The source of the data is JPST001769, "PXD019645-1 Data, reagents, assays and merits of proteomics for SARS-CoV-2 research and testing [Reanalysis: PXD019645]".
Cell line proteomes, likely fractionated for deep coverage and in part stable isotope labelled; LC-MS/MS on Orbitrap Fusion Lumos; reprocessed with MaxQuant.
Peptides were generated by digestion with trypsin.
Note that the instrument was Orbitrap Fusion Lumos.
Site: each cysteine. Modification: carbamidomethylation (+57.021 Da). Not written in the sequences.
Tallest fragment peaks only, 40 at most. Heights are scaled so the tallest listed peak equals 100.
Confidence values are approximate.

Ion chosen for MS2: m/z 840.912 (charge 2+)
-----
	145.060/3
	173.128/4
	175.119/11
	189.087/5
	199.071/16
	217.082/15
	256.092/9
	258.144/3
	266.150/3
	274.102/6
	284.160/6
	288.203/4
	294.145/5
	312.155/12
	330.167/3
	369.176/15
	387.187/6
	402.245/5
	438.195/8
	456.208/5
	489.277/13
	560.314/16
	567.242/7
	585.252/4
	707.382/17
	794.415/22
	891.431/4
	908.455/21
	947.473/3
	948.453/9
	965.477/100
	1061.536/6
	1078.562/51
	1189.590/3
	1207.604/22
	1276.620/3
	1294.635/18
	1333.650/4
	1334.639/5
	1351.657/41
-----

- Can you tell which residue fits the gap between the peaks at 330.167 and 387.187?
  Gap 57.020: glycine (G), residue mass 57.021.

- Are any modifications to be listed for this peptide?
  No.

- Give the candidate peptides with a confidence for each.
  ESIGSELGNSFASNIR
Reliability: 0.99

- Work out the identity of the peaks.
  {"145.060": "int(GS)", "175.119": "y1", "189.087": "a2", "199.071": "b2-H2O", "217.082": "b2", "256.092": "int(GSE-H2O)", "258.144": "int(SIG)", "274.102": "int(GSE)", "288.203": "y2", "312.155": "b3-H2O", "330.167": "b3", "369.176": "b4-H2O", "387.187": "b4", "402.245": "y3", "456.208": "b5-H2O", "489.277": "y4", "560.314": "y5", "585.252": "b6-H2O", "707.382": "y6", "794.415": "y7", "891.431": "y8-NH3", "908.455": "y8", "947.473": "y9-H2O", "948.453": "y9-NH3", "965.477": "y9", "1061.536": "y10-NH3", "1078.562": "y10", "1189.590": "y11-H2O", "1207.604": "y11", "1276.620": "y12-H2O", "1294.635": "y12", "1333.650": "y13-H2O", "1334.639": "y13-NH3", "1351.657": "y13"}

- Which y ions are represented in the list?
  y1, y2, y3, y4, y5, y6, y7, y8, y9, y10, y11, y12 and y13.

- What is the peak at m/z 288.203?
  For m/z 288.203, the assignment is y2: the last 2 residues (IR), charge 1+.